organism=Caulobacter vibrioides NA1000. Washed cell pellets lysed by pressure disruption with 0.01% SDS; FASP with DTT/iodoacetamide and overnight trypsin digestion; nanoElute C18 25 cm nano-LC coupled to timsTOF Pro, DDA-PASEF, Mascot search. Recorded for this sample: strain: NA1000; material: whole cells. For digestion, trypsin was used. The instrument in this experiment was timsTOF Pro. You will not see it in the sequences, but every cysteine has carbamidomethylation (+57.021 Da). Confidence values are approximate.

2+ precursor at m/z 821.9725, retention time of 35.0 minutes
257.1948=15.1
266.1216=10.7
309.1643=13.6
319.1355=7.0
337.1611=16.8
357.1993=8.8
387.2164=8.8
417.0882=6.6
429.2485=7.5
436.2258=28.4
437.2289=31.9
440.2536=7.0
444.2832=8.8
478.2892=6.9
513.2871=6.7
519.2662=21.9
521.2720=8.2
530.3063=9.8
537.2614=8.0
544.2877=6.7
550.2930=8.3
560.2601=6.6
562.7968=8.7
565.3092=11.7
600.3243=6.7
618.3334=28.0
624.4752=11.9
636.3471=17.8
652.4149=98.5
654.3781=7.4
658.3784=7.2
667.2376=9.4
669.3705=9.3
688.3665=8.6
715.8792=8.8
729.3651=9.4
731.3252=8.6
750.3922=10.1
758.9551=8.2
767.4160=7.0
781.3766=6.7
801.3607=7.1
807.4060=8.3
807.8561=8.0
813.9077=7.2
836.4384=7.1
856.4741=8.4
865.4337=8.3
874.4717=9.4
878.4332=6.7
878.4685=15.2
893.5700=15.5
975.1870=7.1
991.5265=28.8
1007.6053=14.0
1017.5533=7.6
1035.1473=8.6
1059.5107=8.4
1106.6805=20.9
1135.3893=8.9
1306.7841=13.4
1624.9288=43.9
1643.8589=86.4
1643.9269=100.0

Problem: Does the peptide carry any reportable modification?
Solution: No modifications to list.

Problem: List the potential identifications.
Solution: AGHAVTVNGAIPGPLIR (0.99)

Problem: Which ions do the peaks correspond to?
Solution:
m/z 652.4149: y6
m/z 893.5700: y9
m/z 1007.6053: y10
m/z 1106.6805: y11
m/z 1306.7841: y13
m/z 266.1216: b3
m/z 337.1611: b4
m/z 436.2258: b5
m/z 636.3471: b7
m/z 750.3922: b8
m/z 807.4060: b9
m/z 878.4332: b10
m/z 991.5265: b11
m/z 519.2662: b6-H2O
m/z 618.3334: b7-H2O
m/z 669.3705: b15-H2O 2+
m/z 309.1643: a4